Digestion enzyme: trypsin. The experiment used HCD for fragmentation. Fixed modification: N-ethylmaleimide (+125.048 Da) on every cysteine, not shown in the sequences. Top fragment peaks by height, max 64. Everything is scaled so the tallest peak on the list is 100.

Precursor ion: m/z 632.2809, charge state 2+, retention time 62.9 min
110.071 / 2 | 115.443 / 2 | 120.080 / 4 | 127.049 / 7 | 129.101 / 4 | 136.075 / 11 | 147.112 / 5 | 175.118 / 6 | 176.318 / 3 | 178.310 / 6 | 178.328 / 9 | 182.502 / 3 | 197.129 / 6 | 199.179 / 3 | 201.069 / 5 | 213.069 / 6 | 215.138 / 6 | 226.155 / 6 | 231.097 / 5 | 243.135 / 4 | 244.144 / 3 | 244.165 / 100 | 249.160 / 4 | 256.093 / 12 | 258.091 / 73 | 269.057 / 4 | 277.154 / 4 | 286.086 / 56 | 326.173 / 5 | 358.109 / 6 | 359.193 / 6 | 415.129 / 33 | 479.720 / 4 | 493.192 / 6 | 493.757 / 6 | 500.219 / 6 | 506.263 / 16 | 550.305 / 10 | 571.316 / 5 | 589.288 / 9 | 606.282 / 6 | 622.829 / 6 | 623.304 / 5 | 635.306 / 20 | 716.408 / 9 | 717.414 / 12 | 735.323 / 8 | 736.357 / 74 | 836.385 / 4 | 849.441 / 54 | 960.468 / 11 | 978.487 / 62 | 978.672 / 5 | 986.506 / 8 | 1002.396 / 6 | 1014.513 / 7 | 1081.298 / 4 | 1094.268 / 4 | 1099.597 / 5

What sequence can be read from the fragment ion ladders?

The precursor, m/z 632.2809 with charge state 2+, has neutral mass 1262.547 Da.

y ions, from the C-terminus, starting at water plus a proton (19.018):
y1 147.112: +128.094 = K
y2 244.165: +97.053 = P
y3 359.193: +115.028 = D
y4 506.263: +147.070 = F
y5 635.306: +129.043 = E
y6 736.357: +101.051 = T
y7 849.441: +113.084 = L/I
y8 978.487: +129.046 = E
Gap between the last y ion and the whole peptide (MH+): 285.07 = a gap that could be C(+125.05) + G

Stepping through the b ions from the N-terminus, beginning from a proton (1.007):
b2 286.086: +285.079 = a gap that could be C(+125.05) + G
b3 415.129: +129.043 = E

Sequence with mass gaps: [285.079 Da]ELTEFDPK. Leu and Ile weigh the same, so both are written L.

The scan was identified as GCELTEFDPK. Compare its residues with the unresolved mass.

285.079 = GC(+125.05) (calculated 285.078)
The peptide's calculated mass is 1262.549 Da.

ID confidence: 99%
Ion assignments:
147.11 y(1)
244.17 y(2)
359.19 y(3)
506.26 y(4)
635.31 y(5)
736.36 y(6)
849.44 y(7)
978.49 y(8)
286.09 b(2)
415.13 b(3)
129.10 y(1)-18
226.16 y(2)-18
960.47 y(8)-18
1002.40 b(8)-18
258.09 a(2)
197.13 int LT-18
215.14 int LT
231.10 int TE
243.14 int EL
358.11 int CE
493.19 int TEFD
120.08 imm F